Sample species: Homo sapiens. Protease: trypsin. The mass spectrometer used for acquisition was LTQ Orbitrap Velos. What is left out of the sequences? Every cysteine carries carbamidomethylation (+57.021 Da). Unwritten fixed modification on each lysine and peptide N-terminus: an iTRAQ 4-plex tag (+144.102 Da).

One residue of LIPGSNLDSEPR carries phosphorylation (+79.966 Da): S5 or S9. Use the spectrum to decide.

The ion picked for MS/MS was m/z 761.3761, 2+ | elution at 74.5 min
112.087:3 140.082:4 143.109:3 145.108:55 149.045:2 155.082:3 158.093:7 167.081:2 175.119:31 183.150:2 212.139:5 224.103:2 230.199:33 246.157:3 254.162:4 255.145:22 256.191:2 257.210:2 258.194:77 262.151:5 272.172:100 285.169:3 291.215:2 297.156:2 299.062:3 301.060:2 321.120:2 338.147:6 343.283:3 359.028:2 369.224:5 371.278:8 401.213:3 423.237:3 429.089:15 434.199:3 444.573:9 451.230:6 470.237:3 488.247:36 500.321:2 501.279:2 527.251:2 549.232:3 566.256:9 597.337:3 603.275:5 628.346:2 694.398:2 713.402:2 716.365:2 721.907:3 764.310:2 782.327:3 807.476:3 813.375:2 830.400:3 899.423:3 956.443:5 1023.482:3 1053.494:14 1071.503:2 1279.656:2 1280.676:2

Site = S5; peptide = LIPGS[Phospho]NLDSEPR. A fit to y4 at 488.247, y5 at 603.275 and y7 at 830.400 is obtained with S5 and not with S9.

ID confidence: 99%
Interpreted peaks: 272.172: y2 | 258.194: b1 | 145.108: tag ion | 488.247: y4 | 230.199: a1 | 175.119: y1 | 255.145: y2-17 | 1053.494: y10-98 | 371.278: b2 | 158.093: y1-17 | 603.275: y5 | 956.443: y9-98 | 254.162: y2-18 | 830.400: y7 | 343.283: a2 | 899.423: y8-98 | 112.087: Imm-R-17 | 401.213: y3 | 155.082: PG internal | 470.237: y4-18 | 716.365: y6 | 813.375: y7-17 | 527.251: y10-98(2+)